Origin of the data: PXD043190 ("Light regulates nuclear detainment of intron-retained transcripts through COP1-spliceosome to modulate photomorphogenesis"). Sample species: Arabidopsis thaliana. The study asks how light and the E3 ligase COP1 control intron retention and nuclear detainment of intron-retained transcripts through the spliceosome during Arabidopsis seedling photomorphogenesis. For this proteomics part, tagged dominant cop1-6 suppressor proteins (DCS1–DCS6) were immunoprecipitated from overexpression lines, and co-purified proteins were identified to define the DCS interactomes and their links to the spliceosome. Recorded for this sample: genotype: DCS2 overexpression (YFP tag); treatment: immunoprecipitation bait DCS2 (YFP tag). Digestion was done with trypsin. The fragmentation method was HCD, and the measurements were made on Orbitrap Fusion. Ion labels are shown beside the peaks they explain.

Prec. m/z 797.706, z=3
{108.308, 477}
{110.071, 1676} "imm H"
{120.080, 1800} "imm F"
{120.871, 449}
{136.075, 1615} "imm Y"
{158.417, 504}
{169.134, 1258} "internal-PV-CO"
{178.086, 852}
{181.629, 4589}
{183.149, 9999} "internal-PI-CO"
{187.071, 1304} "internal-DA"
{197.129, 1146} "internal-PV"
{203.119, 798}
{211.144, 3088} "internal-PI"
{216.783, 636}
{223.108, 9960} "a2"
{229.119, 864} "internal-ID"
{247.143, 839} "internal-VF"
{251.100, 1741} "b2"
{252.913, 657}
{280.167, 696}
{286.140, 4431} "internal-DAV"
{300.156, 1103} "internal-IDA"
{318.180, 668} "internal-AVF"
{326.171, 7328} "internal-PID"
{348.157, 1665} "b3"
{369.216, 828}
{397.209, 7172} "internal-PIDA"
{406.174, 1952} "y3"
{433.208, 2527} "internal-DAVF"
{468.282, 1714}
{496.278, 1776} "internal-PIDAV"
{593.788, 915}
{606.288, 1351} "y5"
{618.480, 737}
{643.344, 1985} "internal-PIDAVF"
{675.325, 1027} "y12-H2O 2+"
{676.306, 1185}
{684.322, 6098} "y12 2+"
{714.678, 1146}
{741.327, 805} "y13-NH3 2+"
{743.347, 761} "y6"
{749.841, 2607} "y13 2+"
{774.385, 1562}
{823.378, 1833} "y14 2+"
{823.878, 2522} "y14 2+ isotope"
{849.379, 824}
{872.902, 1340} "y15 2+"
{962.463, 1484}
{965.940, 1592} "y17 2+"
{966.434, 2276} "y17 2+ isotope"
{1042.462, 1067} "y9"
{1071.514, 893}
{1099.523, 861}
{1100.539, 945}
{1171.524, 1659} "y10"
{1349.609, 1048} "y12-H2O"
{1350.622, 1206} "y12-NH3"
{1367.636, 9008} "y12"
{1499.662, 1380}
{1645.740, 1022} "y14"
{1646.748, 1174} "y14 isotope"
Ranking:
1) SYPIDAVFMPVENANHSIHSY, probability 99%
Modifications: none | Elemental formula: C108H155N27O33S | Matched intensity: 81% | Backbone bonds with an ion: 12 of 20 | Source protein: DNA-directed RNA polymerase subunit alpha (rpoA, P56762) | Organism: Arabidopsis thaliana